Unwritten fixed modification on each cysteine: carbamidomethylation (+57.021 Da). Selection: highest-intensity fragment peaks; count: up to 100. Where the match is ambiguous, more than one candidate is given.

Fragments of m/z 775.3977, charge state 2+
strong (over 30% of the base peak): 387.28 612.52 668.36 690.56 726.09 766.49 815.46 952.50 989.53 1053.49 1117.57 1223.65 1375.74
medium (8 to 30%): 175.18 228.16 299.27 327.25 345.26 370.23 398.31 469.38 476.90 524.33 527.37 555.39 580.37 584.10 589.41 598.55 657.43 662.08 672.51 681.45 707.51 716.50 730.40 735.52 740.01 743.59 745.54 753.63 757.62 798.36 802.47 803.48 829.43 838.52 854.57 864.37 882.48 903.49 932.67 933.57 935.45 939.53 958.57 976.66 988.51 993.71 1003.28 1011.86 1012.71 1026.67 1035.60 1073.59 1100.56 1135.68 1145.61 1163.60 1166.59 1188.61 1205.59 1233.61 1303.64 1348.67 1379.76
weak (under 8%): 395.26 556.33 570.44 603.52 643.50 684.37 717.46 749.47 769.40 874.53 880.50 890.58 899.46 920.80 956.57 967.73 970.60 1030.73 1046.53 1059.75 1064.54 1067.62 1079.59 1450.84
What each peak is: y1+ = 175.18, y3+ = 387.28, y4+ = 524.33, y6+ = 668.36, y7+ = 815.46, y8+ = 952.50, y8++ = 476.90, y9+ = 1053.49, y9++ = 527.37, y10+ = 1166.59, y10++ = 584.10, y11+ = 1223.65, y11++ = 612.52, y12++ = 662.08, y13+ = 1379.76, y13++ = 690.56, y14+ = 1450.84, y14++ = 726.09, b3+ = 228.16, b4+ = 327.25, b7+ = 598.55, b8+ = 735.52, b9+ = 882.48, b10+ = 939.53, b11+ = 1026.67, b12+ = 1163.60, b14+ = 1375.74, y3-NH3+ = 370.23, y7-NH3+ = 798.36, y8-NH3+ = 935.45, y11-H2O+ = 1205.59, y11-H2O++ = 603.52, b7-H2O+ = 580.37, b12-H2O+ = 1145.61, a4+ = 299.27, a6+ = 469.38, a7+ = 570.44, a8+ = 707.51, a9+ = 854.57, a12+ = 1135.68, precursor-H2O++ = 766.49
Possible sequences:
1) VAGVGLTHFGSHPDR (very high)
Modified residues: none; Elemental formula: C68H104N22O20; Error: +0.7 ppm; Cleavages seen: 13 of 14; Neutral mass: 1548.781 Da; Order not fixed by the main ion series: P13-D14

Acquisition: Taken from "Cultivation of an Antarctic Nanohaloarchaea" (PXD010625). Proteins were digested with trypsin. Spectrometer: Orbitrap Fusion Lumos. Expect fragment mass errors of up to 0.5 m/z.